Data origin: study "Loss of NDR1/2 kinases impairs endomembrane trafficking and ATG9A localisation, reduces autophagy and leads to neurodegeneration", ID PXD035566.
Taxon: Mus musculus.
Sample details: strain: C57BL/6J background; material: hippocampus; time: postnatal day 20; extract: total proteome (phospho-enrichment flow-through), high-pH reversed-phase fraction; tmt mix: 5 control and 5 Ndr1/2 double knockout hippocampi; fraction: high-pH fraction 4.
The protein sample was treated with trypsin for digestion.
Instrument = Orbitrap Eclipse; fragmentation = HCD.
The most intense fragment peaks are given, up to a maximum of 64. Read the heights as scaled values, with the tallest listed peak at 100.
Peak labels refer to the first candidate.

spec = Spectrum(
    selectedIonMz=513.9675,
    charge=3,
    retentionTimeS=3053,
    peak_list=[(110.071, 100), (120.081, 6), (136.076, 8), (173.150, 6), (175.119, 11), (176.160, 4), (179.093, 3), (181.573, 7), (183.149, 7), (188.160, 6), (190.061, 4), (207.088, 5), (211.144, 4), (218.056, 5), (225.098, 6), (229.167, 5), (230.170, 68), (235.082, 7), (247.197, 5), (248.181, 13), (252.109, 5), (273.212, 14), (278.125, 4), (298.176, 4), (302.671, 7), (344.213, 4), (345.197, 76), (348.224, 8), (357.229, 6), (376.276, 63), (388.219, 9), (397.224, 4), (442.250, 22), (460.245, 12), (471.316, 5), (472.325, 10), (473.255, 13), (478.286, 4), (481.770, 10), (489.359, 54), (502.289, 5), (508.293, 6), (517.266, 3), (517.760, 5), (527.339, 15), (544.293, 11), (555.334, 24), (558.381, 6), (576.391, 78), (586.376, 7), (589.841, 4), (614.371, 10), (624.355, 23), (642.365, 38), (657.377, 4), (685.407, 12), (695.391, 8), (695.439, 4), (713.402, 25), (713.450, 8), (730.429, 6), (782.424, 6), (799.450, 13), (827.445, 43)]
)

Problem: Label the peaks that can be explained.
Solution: 376.276 y1; 489.359 y2; 576.391 y3; 713.450 y4; 357.229 y4++; 345.197 b1; 442.250 b2; 555.334 b3; 642.365 b4; 713.402 b5; 827.445 b6; 558.381 y3-H2O; 695.439 y4-H2O; 348.224 y4-H2O++; 589.841 y9-NH3++; 624.355 b4-H2O; 695.391 b5-H2O; 517.266 b8-H2O++; 517.760 b8-NH3++; 527.339 a3; 614.371 a4; 685.407 a5; 799.450 a6; 508.293 prec-NH3+++; 183.149 internal PL-CO; 207.088 internal HS-H2O; 211.144 internal PL; 225.098 internal HS; 252.109 internal NH; 298.176 internal PLS; 110.071 Imm-H; 230.170 whole tag

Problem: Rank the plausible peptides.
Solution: [+229.1629]-DPLSANHSLK[+229.1629]
Assignment confidence: confident, 99%

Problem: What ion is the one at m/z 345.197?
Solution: m/z 345.197 = b1; the first residue (D), charge 1+.